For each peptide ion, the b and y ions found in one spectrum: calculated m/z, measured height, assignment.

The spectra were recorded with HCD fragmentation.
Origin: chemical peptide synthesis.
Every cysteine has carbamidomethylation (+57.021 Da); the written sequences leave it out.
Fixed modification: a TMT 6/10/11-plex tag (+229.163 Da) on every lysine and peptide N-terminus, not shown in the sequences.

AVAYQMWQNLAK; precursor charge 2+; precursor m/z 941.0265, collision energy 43
- 301.207 | 1.000 [b1+]
- 376.276 | 0.550 [y1+]
- 400.276 | 0.950 [b2+]
- 447.313 | 0.300 [y2+]
- 471.313 | 1.000 [b3+]
- 560.397 | 0.160 [y3+]
- 634.376 | 0.440 [b4+]
- 674.440 | 0.150 [y4+]
- 762.435 | 0.660 [b5+]
- 802.498 | 0.110 [y5+]
- 893.475 | 0.340 [b6+]
- 988.578 | 0.110 [y6+]
- 1119.618 | 0.070 [y7+]

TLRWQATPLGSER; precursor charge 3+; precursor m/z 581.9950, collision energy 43
- 175.119 | 1.000 [y1+]
- 300.705 | 0.240 [b3++]
- 304.162 | 0.070 [y2+]
- 329.680 | 0.080 [y6++]
- 331.218 | 0.250 [b1+]
- 391.194 | 0.050 [y3+]
- 393.745 | 0.050 [b4++]
- 444.302 | 0.220 [b2+]
- 448.215 | 0.320 [y4+]
- 457.774 | 0.200 [b5++]
- 493.293 | 0.150 [b6++]
- 543.817 | 0.340 [b7++]
- 561.299 | 0.210 [y5+]
- 592.343 | 0.070 [b8++]
- 600.403 | 0.040 [b3+]
- 648.885 | 0.080 [b9++]
- 658.352 | 0.580 [y6+]
- 677.396 | 0.100 [b10++]
- 707.383 | 0.050 [y12++]
- 720.912 | 0.030 [b11++]
- 759.400 | 0.130 [y7+]
- 785.433 | 0.050 [b12++]
- 830.437 | 0.150 [y8+]
- 958.495 | 0.070 [y9+]
- 985.578 | 0.010 [b6+]
- 1086.626 | 0.030 [b7+]
- 1144.575 | 0.080 [y10+]

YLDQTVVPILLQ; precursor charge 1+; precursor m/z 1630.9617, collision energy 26
- 583.381 | 0.050 [y5+]
- 621.345 | 0.070 [b3+]
- 682.450 | 0.020 [y6+]
- 749.403 | 0.020 [b4+]
- 850.451 | 0.060 [b5+]
- 949.519 | 0.240 [b6+]
- 1048.588 | 1.000 [b7+]
- 1145.640 | 0.020 [b8+]
- 1258.724 | 0.130 [b9+]
- 1371.808 | 0.120 [b10+]
- 1484.893 | 0.160 [b11+]

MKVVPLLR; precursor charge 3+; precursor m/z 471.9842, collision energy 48
- 175.119 | 0.870 [y1+]
- 288.203 | 0.070 [y2+]
- 299.208 | 0.010 [y5++]
- 359.738 | 0.550 [b2++]
- 361.211 | 0.160 [b1+]
- 401.287 | 0.050 [y3+]
- 409.272 | 1.000 [b3++]
- 458.806 | 0.720 [b4++]
- 498.340 | 0.250 [y4+]
- 507.333 | 0.020 [b5++]
- 527.371 | 0.020 [y7++]
- 563.875 | 0.020 [b6++]
- 597.408 | 0.060 [y5+]
- 696.477 | 0.060 [y6+]
- 718.469 | 0.040 [b2+]
- 817.537 | 0.030 [b3+]
- 916.605 | 0.020 [b4+]

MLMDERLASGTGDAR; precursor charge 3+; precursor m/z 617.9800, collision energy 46
- 175.119 | 0.310 [y1+]
- 246.156 | 1.000 [y2+]
- 361.211 | 0.180 [b1+]
- 474.295 | 0.110 [b2+]
- 503.257 | 0.010 [b6++]
- 566.789 | 0.020 [y11++]
- 576.274 | 0.020 [y6+]
- 605.335 | 0.040 [b3+]
- 663.306 | 0.030 [y7+]
- 720.362 | 0.090 [b4+]
- 734.343 | 0.030 [y8+]
- 847.427 | 0.020 [y9+]
- 849.405 | 0.020 [b5+]

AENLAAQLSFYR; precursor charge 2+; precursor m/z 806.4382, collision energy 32
- 175.119 | 0.900 [y1+]
- 301.207 | 0.810 [b1+]
- 338.182 | 0.180 [y2+]
- 430.250 | 0.920 [b2+]
- 485.251 | 0.150 [y3+]
- 544.293 | 0.810 [b3+]
- 572.283 | 0.270 [y4+]
- 657.377 | 0.750 [b4+]
- 685.367 | 0.230 [y5+]
- 728.414 | 1.000 [b5+]
- 799.451 | 0.850 [b6+]
- 813.425 | 0.210 [y6+]
- 884.462 | 0.490 [y7+]
- 927.510 | 0.920 [b7+]
- 955.500 | 0.770 [y8+]
- 1040.594 | 0.430 [b8+]
- 1068.584 | 0.360 [y9+]
- 1127.626 | 0.350 [b9+]
- 1182.627 | 0.750 [y10+]
- 1274.694 | 0.140 [b10+]
- 1311.669 | 0.650 [y11+]
- 1437.758 | 0.350 [b11+]

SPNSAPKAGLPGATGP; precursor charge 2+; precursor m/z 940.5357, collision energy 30
- 116.071 | 0.040 [y1+]
- 173.092 | 0.040 [y2+]
- 274.140 | 0.050 [y3+]
- 317.202 | 0.450 [b1+]
- 345.177 | 0.010 [y4+]
- 402.198 | 0.020 [y5+]
- 499.251 | 0.860 [y6+]
- 528.298 | 0.060 [b3+]
- 606.361 | 0.120 [b8++]
- 612.335 | 0.040 [y7+]
- 615.330 | 0.080 [b4+]
- 634.872 | 0.170 [b9++]
- 669.357 | 0.020 [y8+]
- 686.367 | 0.340 [b5+]
- 691.414 | 1.000 [b10++]
- 739.940 | 0.040 [b11++]
- 768.451 | 0.210 [b12++]
- 782.438 | 0.190 [y15++]
- 783.420 | 0.020 [b6+]
- 803.969 | 0.710 [b13++]
- 854.493 | 0.770 [b14++]
- 883.004 | 0.640 [b15++]
- 1097.652 | 0.020 [y10+]
- 1140.678 | 0.040 [b7+]
- 1194.704 | 0.230 [y11+]
- 1211.715 | 0.060 [b8+]
- 1265.741 | 0.030 [y12+]
- 1268.736 | 0.080 [b9+]
- 1352.774 | 0.030 [y13+]
- 1381.820 | 0.380 [b10+]
- 1563.869 | 0.100 [y15+]
- 1606.932 | 0.010 [b13+]

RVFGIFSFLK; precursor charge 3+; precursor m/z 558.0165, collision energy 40
- 193.639 | 0.070 [b1++]
- 345.218 | 0.360 [b4++]
- 376.276 | 1.000 [y1+]
- 386.271 | 0.100 [b1+]
- 401.760 | 0.150 [b5++]
- 475.295 | 0.230 [b6++]
- 489.360 | 0.780 [y2+]
- 518.811 | 0.200 [b7++]
- 592.345 | 0.110 [b8++]
- 636.428 | 0.330 [y3+]
- 689.430 | 0.390 [b4+]
- 723.460 | 0.460 [y4+]
- 802.514 | 0.240 [b5+]
- 870.529 | 0.140 [y5+]
- 949.582 | 0.060 [b6+]
- 1036.614 | 0.070 [b7+]
- 1183.682 | 0.050 [b8+]

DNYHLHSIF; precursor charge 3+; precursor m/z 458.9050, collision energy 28
- 166.086 | 0.548 [y1+]
- 279.170 | 0.055 [y2+]
- 345.197 | 0.055 [b1+]
- 380.185 | 0.178 [b4++]
- 436.727 | 0.110 [b5++]
- 505.256 | 0.603 [b6++]
- 548.772 | 1.000 [b7++]
- 605.314 | 0.110 [b8++]
- 616.345 | 0.027 [y5+]
- 622.303 | 0.123 [b3+]
- 759.362 | 0.151 [b4+]
- 872.446 | 0.301 [b5+]

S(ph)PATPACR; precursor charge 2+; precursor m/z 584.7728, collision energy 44
- 175.119 | 0.670 [y1+]
- 335.150 | 0.080 [y2+]
- 397.169 | 0.420 [b1+]
- 406.187 | 0.040 [y3+]
- 503.239 | 0.510 [y4+]
- 565.258 | 0.080 [b3+]
- 604.287 | 0.160 [y5+]
- 675.324 | 0.160 [y6+]
- 772.377 | 1.000 [y7+]

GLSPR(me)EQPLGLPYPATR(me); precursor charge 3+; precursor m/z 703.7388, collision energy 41
- 189.135 | 1.000 [y1+]
- 287.192 | 0.230 [b1+]
- 290.182 | 0.040 [y2+]
- 359.698 | 0.050 [y6++]
- 400.276 | 0.280 [b2+]
- 442.264 | 0.060 [b6++]
- 458.272 | 0.240 [y4+]
- 487.308 | 0.540 [b3+]
- 506.293 | 0.200 [b7++]
- 554.819 | 0.050 [b8++]
- 611.361 | 0.070 [b9++]
- 621.336 | 0.130 [y5+]
- 639.872 | 0.570 [b10++]
- 696.414 | 0.590 [b11++]
- 718.388 | 0.570 [y6+]
- 744.940 | 0.130 [b12++]
- 826.472 | 0.180 [b13++]
- 831.472 | 0.050 [y7+]
- 855.470 | 0.040 [y15++]
- 888.494 | 0.190 [y8+]
- 1001.578 | 0.050 [y9+]
- 1098.631 | 0.180 [y10+]
- 1355.732 | 0.050 [y12+]

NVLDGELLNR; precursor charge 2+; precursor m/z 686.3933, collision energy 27
- 175.119 | 0.290 [y1+]
- 289.162 | 0.050 [y2+]
- 344.213 | 0.270 [b1+]
- 402.246 | 0.030 [y3+]
- 443.282 | 0.260 [b2+]
- 515.330 | 0.260 [y4+]
- 556.366 | 0.160 [b3+]
- 644.373 | 0.010 [y5+]
- 671.393 | 0.980 [b4+]
- 701.394 | 1.000 [y6+]
- 728.414 | 0.050 [b5+]
- 816.421 | 0.120 [y7+]
- 857.457 | 0.350 [b6+]
- 929.505 | 0.170 [y8+]
- 970.541 | 0.180 [b7+]
- 1028.573 | 0.090 [y9+]
- 1083.625 | 0.090 [b8+]
- 1197.668 | 0.090 [b9+]

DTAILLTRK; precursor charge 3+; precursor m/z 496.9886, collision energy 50
- 266.692 | 0.020 [y2++]
- 317.216 | 0.010 [y3++]
- 345.197 | 0.260 [b1+]
- 373.758 | 0.010 [y4++]
- 376.276 | 0.390 [y1+]
- 430.300 | 0.020 [y5++]
- 446.245 | 0.430 [b2+]
- 517.282 | 1.000 [b3+]
- 522.361 | 0.020 [y7++]
- 557.345 | 0.030 [b8++]
- 572.884 | 0.040 [y8++]
- 630.366 | 0.480 [b4+]
- 633.424 | 0.020 [y3+]
- 743.450 | 0.180 [b5+]
- 746.509 | 0.020 [y4+]
- 856.534 | 0.020 [b6+]
- 859.593 | 0.030 [y5+]
- 972.677 | 0.020 [y6+]